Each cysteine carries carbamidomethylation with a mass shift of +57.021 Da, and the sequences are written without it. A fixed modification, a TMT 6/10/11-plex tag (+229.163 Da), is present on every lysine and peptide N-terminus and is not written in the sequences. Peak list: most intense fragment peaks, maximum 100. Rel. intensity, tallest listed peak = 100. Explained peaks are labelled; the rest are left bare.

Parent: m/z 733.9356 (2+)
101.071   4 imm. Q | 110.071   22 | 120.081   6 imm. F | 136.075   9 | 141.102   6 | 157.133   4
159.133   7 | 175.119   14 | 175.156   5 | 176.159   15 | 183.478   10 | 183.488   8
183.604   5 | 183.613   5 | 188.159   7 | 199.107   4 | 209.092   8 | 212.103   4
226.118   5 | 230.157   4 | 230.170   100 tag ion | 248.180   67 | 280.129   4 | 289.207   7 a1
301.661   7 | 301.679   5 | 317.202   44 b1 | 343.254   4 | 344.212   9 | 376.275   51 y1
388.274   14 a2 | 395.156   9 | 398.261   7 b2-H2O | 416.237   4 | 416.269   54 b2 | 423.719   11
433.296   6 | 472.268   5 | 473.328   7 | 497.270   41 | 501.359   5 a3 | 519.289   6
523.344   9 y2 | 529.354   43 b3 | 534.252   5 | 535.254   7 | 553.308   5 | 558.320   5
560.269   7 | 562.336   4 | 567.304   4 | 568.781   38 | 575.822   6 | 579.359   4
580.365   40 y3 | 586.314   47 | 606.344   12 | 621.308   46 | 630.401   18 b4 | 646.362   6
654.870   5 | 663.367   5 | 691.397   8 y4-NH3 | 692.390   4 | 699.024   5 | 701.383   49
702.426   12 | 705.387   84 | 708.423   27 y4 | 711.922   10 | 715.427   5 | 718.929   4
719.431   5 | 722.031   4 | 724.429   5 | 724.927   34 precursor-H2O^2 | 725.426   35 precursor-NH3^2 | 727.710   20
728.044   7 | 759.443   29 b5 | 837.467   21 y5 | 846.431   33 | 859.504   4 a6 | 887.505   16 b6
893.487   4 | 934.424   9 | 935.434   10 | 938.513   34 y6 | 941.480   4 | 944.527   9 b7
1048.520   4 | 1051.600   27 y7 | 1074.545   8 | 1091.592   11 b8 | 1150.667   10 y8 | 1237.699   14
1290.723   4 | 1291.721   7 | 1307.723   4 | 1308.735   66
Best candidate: SVLTEQGFK (99%)
Modifications: only the fixed ones
Elemental formula: C61[13C]8H113N13[15N]2O19
Theoretical neutral mass: 1465.8546 Da
Intensity explained: 42%
Cleavages seen: 8 of 8
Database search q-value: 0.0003
Neutral mass: 1465.857 Da

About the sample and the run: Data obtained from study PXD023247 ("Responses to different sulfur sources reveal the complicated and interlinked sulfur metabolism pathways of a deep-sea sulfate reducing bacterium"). The sample analysed here came from Oceanidesulfovibrio marinus. Conditions of this sample: run type: fraction series; strain: CS1; material: cells. The proteins underwent trypsin digestion. Which instrument and fragmentation? Q Exactive Plus and HCD.